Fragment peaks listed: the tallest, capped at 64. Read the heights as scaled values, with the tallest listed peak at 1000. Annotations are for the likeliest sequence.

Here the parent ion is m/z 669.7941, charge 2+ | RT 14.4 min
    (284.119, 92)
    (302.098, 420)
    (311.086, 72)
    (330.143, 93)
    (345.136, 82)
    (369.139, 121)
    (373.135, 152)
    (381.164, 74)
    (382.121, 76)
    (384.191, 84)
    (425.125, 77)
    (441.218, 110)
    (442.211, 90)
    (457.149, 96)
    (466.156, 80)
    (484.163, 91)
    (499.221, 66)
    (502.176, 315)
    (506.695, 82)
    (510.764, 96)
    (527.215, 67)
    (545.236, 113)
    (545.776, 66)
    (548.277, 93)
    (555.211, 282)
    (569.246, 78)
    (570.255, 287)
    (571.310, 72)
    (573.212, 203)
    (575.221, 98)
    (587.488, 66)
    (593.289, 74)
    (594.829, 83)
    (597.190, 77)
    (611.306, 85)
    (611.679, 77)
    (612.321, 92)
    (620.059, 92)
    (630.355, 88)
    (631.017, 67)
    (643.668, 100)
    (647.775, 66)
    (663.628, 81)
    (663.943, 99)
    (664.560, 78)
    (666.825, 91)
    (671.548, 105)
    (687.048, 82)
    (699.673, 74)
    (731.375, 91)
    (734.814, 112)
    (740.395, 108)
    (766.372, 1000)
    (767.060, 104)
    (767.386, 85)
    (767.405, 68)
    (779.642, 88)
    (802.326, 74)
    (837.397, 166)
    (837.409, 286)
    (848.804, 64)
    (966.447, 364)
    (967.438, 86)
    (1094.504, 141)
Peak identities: 384.191 y3, 570.255 y5, 766.372 y7, 837.409 y8, 966.447 y9, 1094.504 y11, 302.098 b3, 373.135 b4, 502.176 b5, 573.212 b6, 484.163 b5-H2O, 555.211 b6-H2O, 611.306 internal-PVEGDI
Candidates:
1) DEGAEAPVEGDIH [0.99]
PTMs: none
Monoisotopic mass: 1337.5735 Da
Share of listed intensity explained: 46%
Cleavages seen: 7 of 12
Protein: Vesicular inhibitory amino acid transporter (Slc32a1, O35633)
Location: 72-84
Measured neutral mass: 1337.574 Da
Order not fixed by the main ion series: D1-E2, P7-V8, E9-G10, D11-H13

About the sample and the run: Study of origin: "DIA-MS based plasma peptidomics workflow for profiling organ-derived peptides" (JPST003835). Material from Mus musculus was analysed. Sample details: material: cerebellum; extract: endogenous peptide extract. Protease: none. For these measurements the instrument was timsTOF HT.